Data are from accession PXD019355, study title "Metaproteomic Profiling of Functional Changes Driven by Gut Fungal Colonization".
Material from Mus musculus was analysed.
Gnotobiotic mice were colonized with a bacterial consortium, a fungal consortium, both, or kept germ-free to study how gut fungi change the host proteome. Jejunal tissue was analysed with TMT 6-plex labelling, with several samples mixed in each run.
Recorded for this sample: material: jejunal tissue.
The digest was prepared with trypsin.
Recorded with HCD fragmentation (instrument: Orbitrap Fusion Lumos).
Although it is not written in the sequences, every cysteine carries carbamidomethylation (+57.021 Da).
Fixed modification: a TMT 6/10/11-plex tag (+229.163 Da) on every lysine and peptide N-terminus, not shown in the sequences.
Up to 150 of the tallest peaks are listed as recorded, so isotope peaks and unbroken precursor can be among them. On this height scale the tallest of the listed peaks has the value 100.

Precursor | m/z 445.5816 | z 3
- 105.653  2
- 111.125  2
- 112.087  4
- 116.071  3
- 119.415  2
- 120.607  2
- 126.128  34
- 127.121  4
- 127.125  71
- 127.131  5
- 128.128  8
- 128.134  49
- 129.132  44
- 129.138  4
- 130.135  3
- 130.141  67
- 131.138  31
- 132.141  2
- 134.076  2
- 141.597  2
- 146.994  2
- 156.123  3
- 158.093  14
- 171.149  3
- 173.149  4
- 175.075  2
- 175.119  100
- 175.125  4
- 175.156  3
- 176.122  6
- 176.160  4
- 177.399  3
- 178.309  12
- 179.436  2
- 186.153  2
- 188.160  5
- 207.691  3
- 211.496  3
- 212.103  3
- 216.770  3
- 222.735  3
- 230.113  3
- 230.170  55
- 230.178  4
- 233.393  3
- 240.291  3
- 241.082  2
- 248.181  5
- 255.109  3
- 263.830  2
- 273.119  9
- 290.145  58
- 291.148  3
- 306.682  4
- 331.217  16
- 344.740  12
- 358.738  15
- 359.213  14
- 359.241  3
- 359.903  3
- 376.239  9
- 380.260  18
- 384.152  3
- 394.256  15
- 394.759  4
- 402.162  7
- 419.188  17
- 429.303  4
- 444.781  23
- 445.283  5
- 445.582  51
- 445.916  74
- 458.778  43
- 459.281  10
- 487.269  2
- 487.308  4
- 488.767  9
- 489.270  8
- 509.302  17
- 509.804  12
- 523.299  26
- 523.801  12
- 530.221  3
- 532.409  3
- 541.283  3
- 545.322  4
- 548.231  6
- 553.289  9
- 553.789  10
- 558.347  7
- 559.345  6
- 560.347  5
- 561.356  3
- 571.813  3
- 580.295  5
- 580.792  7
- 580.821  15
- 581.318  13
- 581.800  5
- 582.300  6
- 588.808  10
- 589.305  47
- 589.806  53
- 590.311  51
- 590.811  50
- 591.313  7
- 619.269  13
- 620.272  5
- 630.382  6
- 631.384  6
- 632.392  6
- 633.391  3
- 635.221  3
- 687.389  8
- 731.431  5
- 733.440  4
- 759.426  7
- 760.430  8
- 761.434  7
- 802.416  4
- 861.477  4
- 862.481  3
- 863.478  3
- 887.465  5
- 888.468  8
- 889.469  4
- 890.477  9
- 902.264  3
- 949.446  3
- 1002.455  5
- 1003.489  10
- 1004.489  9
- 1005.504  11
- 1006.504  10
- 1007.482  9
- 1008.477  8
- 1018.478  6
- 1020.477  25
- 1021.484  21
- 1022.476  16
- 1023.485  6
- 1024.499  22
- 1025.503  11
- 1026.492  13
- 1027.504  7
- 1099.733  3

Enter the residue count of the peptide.
It has 7 residues.

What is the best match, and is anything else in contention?
EKAEEDR (firm)

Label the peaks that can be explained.
175.119 y1, 445.916 p(3+) iso1, 127.125 tag reporter, 130.141 tag reporter, 290.145 y2, 230.170 tag ion, 445.582 p(3+), 128.134 tag reporter, 129.132 tag reporter, 458.778 b4(2+), 126.128 tag reporter, 131.138 tag reporter, 523.299 b5(2+), 419.188 y3, 331.217 a1, 394.256 b3(2+), 358.738 b2(2+), 359.213 b1, 158.093 y1-NH3, 619.269 y5, 523.801 b5(2+) iso1, 459.281 b4(2+) iso1, 273.119 y2-NH3, 488.767 y6(2+), 128.128 tag reporter, 489.270 y6(2+) iso1, 687.389 KAEE internal, 558.347 KAE internal, 402.162 y3-NH3, 176.122 y1 iso1, 548.231 y4, 620.272 y5 iso1, 127.131 tag reporter, 394.759 b3(2+) iso1, 129.138 tag reporter, 127.121 tag reporter, 112.087 R-NH3 immonium, 571.813 b6-H2O(2+), 291.148 y2 iso1, 359.241 b2(2+) iso1, 130.135 tag reporter, 530.221 y4-H2O, 132.141 tag reporter iso1

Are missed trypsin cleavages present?
1 missed, following K2.